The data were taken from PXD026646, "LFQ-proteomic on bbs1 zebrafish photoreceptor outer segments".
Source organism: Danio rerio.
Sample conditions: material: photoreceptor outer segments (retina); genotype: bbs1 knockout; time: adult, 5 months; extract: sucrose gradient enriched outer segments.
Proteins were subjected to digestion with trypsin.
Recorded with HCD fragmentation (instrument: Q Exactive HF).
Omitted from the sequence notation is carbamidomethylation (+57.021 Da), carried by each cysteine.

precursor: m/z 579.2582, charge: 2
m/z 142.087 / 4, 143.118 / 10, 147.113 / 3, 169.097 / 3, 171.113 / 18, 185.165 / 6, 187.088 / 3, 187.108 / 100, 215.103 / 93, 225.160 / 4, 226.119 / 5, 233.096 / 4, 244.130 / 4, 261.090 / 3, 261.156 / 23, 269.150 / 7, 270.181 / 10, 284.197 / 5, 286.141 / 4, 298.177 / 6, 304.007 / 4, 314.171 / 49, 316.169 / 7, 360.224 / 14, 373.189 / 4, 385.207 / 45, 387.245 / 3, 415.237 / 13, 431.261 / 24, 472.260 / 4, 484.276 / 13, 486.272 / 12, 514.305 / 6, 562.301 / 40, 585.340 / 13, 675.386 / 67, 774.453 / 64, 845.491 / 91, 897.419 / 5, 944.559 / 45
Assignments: 147.113 is y1+, 897.419 is y7+, 261.090 is b2+, 316.169 is y2-NH3+, 233.096 is a2+
Call: MEGFWSSWK (prob. 90%)
Modified residues: none
Chemical formula: C55H72N12O14S
Calculated mass: 1156.5012 Da
Precursor error: +0.6 ppm
Intensity explained: 3%
Cleavages seen: 2 of 8
From protein: Reticulon (rtn1b, Q5TZI1)
Organism: Danio rerio
Measured neutral mass: 1156.502 Da
Order not shown by the fragments: M1-E2, G3-W8
Looks chimeric with: DVVAVIMAVNK (2+), giving 215.103 is b2+, 261.156 is y2+, 314.171 is b3+, 360.224 is y3+, 385.207 is b4+, 431.261 is y4+, 484.276 is b5+, 562.301 is y5+, 675.386 is y6+, 774.453 is y7+, 845.491 is y8+, 944.559 is y9+